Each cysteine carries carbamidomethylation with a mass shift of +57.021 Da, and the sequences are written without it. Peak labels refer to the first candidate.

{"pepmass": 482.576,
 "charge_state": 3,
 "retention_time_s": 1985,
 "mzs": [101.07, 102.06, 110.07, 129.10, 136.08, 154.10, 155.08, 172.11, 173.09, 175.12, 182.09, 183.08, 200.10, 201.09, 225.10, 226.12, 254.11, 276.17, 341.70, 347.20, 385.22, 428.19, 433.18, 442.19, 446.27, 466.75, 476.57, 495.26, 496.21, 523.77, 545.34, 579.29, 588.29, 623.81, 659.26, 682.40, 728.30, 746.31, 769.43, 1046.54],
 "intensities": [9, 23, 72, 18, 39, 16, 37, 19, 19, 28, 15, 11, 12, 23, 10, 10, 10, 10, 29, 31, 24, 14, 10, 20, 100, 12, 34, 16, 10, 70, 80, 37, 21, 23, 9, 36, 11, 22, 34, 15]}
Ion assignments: y1 175.12, y2 276.17, y3 347.20, y4 446.27, y5 545.34, y6 682.40, y6²⁺ 341.70, y7 769.43, y7²⁺ 385.22, y8²⁺ 466.75, y9²⁺ 495.26, y10 1046.54, y10²⁺ 523.77, y11²⁺ 588.29, y12²⁺ 623.81, b2 200.10, y11-H2O²⁺ 579.29, b2-H2O 182.09, b2-NH3 183.08, b3-NH3 254.11, b6-H2O 496.21, b8-H2O 746.31, b9-H2O²⁺ 442.19, a1 101.07, a2 172.11, parent-H2O³⁺ 476.57, int(AT-H2O) 155.08, int(AT) 173.09, int(AE) 201.09, int(SH) 225.10, immonium E 102.06, immonium H 110.07, immonium Y 136.08
Sequence: QAAEGGYSHVVATR
Probability: 99%
Other contenders: none
Chemical formula: C61H96N20O21; Monoisotopic mass: 1444.7059 Da; Organism: Amycolatopsis mediterranei; Residues whose order the peaks leave open: Q1-A2

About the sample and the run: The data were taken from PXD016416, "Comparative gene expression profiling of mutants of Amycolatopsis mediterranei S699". The biological source of the sample is Amycolatopsis mediterranei S699. Recorded for this sample: material: cells. The proteins had been digested by trypsin. MS used: Q Exactive.